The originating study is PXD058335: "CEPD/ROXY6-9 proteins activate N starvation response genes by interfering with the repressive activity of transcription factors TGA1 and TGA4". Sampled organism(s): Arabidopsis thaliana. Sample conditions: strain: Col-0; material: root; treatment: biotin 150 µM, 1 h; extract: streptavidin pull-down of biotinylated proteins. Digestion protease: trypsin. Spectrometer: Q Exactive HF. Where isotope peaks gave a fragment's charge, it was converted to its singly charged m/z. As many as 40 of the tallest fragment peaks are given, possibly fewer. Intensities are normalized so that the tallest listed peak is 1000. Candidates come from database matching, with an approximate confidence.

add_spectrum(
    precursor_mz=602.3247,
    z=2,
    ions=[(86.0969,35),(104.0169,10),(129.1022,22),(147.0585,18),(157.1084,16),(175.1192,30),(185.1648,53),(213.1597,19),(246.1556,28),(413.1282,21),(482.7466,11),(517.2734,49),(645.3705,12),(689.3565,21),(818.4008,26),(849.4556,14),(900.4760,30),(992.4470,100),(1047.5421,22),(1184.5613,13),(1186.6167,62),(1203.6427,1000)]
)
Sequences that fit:
1. RFPVAAQMQR (fairly confident)
Modifications: none
Formula: C52H86N18O13S
Calculated monoisotopic mass: 1202.6342 Da
Error: +0.5 ppm
Share of listed intensity explained: 68%
Cleavages seen: 3 of 9
Stretches of unproven order: P3-Q9
Annotation:
157.1084,y1-H2O+
175.1192,y1+
900.4760,y8+
1047.5421,y9+
1203.6427,parent+